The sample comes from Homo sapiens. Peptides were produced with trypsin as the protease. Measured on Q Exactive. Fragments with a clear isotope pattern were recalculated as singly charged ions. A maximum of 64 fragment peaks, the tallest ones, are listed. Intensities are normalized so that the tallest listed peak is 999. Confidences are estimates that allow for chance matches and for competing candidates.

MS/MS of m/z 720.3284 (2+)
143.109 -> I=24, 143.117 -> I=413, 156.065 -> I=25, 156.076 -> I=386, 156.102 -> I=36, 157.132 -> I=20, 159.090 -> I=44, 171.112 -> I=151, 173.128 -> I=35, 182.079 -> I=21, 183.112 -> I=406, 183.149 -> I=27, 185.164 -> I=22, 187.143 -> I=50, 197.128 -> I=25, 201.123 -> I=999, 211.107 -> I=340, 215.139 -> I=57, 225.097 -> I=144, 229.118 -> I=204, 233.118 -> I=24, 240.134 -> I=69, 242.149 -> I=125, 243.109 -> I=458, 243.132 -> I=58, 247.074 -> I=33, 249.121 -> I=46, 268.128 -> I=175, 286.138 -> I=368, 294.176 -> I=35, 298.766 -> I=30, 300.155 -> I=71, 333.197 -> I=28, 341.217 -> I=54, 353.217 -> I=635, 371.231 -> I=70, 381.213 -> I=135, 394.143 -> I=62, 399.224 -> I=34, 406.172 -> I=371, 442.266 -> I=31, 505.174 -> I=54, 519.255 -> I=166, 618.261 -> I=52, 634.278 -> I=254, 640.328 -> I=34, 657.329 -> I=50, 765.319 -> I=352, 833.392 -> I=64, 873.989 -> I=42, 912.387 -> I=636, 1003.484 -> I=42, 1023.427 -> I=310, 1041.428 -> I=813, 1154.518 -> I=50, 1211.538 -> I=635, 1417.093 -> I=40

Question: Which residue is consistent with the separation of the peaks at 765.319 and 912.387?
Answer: The residue mass of phenylalanine (F) is 147.068, which matches the gap of 147.068.

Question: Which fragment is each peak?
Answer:
* 156.076 = y1
* 243.109 = y2
* 406.172 = y3
* 519.255 = y4
* 634.278 = y5
* 765.319 = y6
* 912.387 = y7
* 1041.428 = y8
* 1154.518 = y9
* 1211.538 = y10
* 229.118 = b2
* 286.138 = b3
* 399.224 = b4
* 225.097 = y2-18
* 1023.427 = y8-18
* 211.107 = b2-18
* 268.128 = b3-18
* 381.213 = b4-18
* 657.329 = b6-18
* 201.123 = a2
* 371.231 = a4
* 143.117 = internal-GI-28
* 171.112 = internal-GI
* 215.139 = internal-IE-28
* 243.132 = internal-IE
* 247.074 = internal-MD
* 300.155 = internal-GIE
* 394.143 = internal-FMD

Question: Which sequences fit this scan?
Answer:
1. EVGIEFMDLYSH [99%]

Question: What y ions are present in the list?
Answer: y1, y2, y3, y4, y5, y6, y7, y8, y9 and y10.

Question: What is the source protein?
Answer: Pre-mRNA-processing-splicing factor 8 (PRPF8, Q6P2Q9), residues 893 to 904.